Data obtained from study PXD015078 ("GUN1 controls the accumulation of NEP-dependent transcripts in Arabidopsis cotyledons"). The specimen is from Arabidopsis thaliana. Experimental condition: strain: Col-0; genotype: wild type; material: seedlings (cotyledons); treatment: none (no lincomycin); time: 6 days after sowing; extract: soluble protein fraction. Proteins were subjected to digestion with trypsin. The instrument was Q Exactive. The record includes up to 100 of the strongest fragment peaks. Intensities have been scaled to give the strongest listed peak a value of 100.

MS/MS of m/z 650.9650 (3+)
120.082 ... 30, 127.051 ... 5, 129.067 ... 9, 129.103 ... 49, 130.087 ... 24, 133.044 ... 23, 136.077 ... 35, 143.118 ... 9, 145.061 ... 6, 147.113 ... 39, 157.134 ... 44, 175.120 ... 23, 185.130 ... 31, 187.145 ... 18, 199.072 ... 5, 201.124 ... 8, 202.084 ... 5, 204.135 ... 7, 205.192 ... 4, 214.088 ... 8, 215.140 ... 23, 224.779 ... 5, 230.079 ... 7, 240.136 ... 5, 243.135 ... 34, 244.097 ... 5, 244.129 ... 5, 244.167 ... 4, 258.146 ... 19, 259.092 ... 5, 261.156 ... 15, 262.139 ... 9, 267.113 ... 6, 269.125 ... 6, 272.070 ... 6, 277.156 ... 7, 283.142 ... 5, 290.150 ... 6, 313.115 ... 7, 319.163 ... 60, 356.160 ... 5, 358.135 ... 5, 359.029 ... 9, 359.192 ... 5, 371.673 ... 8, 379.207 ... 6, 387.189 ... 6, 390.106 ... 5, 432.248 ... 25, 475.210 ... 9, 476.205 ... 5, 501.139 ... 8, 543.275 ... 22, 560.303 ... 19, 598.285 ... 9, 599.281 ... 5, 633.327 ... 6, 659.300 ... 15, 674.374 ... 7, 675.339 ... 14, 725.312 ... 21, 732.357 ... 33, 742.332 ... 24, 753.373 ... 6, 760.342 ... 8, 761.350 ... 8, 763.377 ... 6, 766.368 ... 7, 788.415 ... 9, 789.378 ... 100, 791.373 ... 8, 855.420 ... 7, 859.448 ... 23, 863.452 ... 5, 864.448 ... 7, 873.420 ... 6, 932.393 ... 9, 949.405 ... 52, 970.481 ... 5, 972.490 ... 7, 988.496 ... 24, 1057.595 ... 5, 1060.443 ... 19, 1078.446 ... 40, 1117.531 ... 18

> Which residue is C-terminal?
Lysine, K.

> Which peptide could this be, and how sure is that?
SGIESNATLEC(cam)GGDQIGDK
Confidence in the match: confident, 99%

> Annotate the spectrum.
127.051 -> b2-H2O; 129.103 -> y1-H2O; 130.087 -> y1-NH3; 133.044 -> imm C(cam); 145.061 -> b2; 147.113 -> y1; 187.145 -> TL-CO internal; 202.084 -> SN internal; 215.140 -> TL internal; 230.079 -> GGD internal; 240.136 -> b3-H2O; 243.135 -> IE internal; 244.129 -> y2-H2O; 258.146 -> b3; 262.139 -> y2; 319.163 -> y3; 358.135 -> GGDQ internal; 359.192 -> a4; 387.189 -> b4; 390.106 -> C(cam)GGD internal; 432.248 -> y4; 475.210 -> y9²⁺; 543.275 -> y5-NH3; 560.303 -> y5; 659.300 -> b7; 675.339 -> y6; 732.357 -> y7; 742.332 -> b8-H2O; 760.342 -> b8; 789.378 -> y8; 855.420 -> b9-H2O; 873.420 -> b9; 932.393 -> y9-NH3; 949.405 -> y9; 1060.443 -> y10-H2O; 1078.446 -> y10

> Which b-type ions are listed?
b2, b3, b4, b7, b8 and b9.